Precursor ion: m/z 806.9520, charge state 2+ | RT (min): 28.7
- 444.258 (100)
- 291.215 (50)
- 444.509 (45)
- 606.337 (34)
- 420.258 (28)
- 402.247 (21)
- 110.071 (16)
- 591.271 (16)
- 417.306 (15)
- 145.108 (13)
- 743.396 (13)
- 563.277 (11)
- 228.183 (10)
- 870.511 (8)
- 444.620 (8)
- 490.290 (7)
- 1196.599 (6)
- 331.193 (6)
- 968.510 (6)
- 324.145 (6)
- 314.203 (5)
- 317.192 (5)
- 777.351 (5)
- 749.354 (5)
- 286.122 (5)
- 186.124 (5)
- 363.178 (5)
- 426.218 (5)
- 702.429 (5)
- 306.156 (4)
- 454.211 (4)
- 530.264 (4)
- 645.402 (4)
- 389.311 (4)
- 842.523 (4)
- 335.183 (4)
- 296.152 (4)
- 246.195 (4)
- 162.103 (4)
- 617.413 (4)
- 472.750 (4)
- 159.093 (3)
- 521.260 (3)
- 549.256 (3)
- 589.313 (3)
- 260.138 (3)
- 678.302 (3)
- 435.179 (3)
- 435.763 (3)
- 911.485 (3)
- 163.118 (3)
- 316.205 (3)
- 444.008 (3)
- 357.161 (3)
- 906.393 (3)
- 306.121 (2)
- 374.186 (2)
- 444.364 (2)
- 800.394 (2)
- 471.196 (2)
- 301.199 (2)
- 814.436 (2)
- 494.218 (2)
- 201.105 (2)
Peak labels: y1 (291.215) | y3 (606.337) | y2 (420.258) | y2-H2O (402.247) | imm. H (110.071) | internal PMGPAH (591.271) | b1 (417.306) | y4 (743.396) | b6 (870.511) | y9 (1196.599) | y7 (968.510) | internal PMG (286.122) | internal GPAH (363.178) | b4 (702.429) | internal PAH (306.156) | internal PMGPA (454.211) | b3 (645.402) | a1 (389.311) | a6 (842.523) | imm. W (159.093) | y3-NH3 (589.313) | b6²⁺ (435.763) | y6 (911.485) | internal MGPA (357.161) | y5 (814.436)
Best match: (itraq4)-K(itraq4)PMGPAHWEK(itraq4)
Match confidence: near certain
Modified residues: an iTRAQ 4-plex tag on the N-terminus, an iTRAQ 4-plex tag on K1 and an iTRAQ 4-plex tag on K10
Calculated mass: 1611.8921 Da
Mass error: -1.6 ppm
Cleavages seen: 8 of 9
Measured neutral mass: 1611.889 Da

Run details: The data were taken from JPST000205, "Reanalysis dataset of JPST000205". The sample was prepared from Homo sapiens. Recorded for this sample: strain: HCT116; material: cells; health: colorectal cancer; itraq mix: metastatic clone (116, 117) vs non-metastatic parent clone (114, 115). Protease used: trypsin. Analysis was carried out on LTQ Orbitrap Velos.